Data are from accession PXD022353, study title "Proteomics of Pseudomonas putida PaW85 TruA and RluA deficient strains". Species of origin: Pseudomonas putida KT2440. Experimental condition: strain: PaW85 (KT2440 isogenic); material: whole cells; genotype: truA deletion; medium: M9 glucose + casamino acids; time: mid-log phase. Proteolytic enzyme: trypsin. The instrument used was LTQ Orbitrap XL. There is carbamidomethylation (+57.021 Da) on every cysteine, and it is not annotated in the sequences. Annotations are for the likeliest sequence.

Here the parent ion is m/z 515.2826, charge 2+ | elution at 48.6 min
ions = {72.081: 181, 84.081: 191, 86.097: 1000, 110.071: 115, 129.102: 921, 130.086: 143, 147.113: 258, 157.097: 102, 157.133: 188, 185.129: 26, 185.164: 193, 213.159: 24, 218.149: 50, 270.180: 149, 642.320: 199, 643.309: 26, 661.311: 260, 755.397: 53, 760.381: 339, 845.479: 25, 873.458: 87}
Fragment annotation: 147.113 = y1, 218.149 = y2, 661.311 = y6, 760.381 = y7, 873.458 = y8, 157.097 = b2, 270.180 = b3, 130.086 = y1-NH3, 643.309 = y6-H2O, 129.102 = a2, 185.164 = internal VI-CO, 213.159 = internal VI, 72.081 = Imm-V, 84.081 = Imm-K-NH3, 86.097 = Imm-L/I
Putative peptide: GVIVEQGEAK - 99%
Calculated monoisotopic mass: 1028.5502 Da
Residues the ladder does not order: G1-V2, E5-E8